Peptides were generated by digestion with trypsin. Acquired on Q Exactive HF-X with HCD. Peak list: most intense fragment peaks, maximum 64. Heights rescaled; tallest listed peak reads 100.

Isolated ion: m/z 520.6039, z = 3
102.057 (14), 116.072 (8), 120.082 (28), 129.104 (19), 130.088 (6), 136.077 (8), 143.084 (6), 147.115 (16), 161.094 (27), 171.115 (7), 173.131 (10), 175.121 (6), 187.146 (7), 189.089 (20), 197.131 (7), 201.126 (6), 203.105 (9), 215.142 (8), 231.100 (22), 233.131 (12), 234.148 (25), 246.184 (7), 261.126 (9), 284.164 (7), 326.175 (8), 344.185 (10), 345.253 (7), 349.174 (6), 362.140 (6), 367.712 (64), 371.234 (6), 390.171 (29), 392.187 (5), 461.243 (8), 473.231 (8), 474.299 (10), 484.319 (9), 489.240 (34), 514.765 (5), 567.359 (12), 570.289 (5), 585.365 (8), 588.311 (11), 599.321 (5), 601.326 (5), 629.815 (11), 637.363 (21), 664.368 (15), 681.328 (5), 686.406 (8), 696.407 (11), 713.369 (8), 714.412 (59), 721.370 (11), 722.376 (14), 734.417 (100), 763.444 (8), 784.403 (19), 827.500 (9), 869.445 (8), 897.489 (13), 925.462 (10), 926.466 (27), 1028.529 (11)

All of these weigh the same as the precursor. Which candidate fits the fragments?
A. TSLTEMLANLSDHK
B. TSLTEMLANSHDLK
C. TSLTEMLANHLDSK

Candidate C: TSLTEMLANHLDSK.

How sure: confident
Fragment matches:
- imm. E, 102.06
- y1-18, 129.10
- y1-17, 130.09
- y1, 147.12
- a2, 161.09
- b2, 189.09
- y2, 234.15
- b3-18, 284.16
- y3, 349.17
- y9^2, 514.77
- y10-18^2, 570.29
- y5, 599.32
- y11^2, 629.82
- y6, 713.37
- y7, 784.40
- y8, 897.49
- y9, 1028.53